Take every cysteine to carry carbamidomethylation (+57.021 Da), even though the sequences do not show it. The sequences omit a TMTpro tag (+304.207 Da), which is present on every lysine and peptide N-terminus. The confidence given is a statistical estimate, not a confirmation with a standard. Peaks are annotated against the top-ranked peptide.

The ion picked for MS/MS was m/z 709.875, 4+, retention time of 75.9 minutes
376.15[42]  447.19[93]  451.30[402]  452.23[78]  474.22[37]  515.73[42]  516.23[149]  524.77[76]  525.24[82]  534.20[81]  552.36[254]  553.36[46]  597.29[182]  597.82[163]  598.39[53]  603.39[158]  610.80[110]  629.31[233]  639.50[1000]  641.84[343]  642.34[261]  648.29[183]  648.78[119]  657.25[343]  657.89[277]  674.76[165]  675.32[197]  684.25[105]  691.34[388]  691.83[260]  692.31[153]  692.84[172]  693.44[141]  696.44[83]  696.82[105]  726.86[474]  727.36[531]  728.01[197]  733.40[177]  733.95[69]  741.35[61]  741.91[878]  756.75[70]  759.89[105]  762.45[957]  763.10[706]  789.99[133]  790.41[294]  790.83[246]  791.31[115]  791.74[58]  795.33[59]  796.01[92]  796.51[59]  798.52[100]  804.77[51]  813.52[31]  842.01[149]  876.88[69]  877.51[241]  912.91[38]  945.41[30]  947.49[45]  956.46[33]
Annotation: 451.30 is y1, 552.36 is y2, 639.50 is y3, 657.25 is y10^2+, 813.52 is y14^2+, 945.41 is y16^2+, 947.49 is b7, 691.34 is b11^2+, 727.36 is b12^2+, 762.45 is b13^2+, 790.83 is b14^2+, 452.23 is y1 M+1, 553.36 is y2 M+1
Proposed peptide: NSIASGITYAVAAGNESTDASTK 90%
Formula: C108[13C]14H200N28[15N]4O44
Matched intensity: 34%
Source protein: Alkaline serine exoprotease A (KY5_5185, A0A291QFG7)
Position in protein: 271-293
Residues the ladder does not order: N1-I7, T8-Y9, A10-V11, N15-A20

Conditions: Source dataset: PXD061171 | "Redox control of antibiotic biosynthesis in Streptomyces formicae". Sampled organism(s): Streptomyces formicae. Sample conditions: material: whole-cell biomass; medium: SFM agar; time: 5 days growth. Digestion enzyme: trypsin. Which instrument and fragmentation? Orbitrap Eclipse and CID. Fragment m/z values are accurate only to about 0.5.